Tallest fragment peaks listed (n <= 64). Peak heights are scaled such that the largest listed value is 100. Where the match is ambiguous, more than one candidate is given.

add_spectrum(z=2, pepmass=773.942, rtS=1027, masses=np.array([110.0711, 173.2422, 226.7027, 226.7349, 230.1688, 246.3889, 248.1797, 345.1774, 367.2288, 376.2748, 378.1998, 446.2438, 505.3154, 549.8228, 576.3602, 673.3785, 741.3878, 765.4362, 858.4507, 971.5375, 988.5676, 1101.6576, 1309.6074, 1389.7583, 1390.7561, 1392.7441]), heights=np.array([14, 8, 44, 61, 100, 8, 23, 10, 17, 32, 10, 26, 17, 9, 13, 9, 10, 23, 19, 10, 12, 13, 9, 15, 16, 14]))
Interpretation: (tmt)-SELGNQLAEK(tmt), confident
Mods: a TMT 6/10/11-plex tag on the N-terminus and a TMT 6/10/11-plex tag on K10
Chemical formula: C61[13C]8H117N15[15N]2O22
Share of listed intensity explained: 49%
Bond coverage: 6 of 9
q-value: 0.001
Neutral mass: 1545.869 Da
Order not shown by the fragments: S1-E2, G4-Q6
Fragment annotation: cleaved tag 230.1688; y(1) 376.2748; b(2) 446.2438; y(2) 505.3154; y(3) 576.3602; precursor-NH3++ 765.4362; b(6) 858.4507; b(7) 971.5375; y(7) 988.5676; y(8) 1101.6576

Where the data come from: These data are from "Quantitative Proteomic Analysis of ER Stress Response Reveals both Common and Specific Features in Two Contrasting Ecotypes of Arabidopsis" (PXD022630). Species sampled: Arabidopsis thaliana. Sample conditions: material: whole seedlings. Digestion enzyme: trypsin. Fragmentation by HCD; spectra measured on Q Exactive.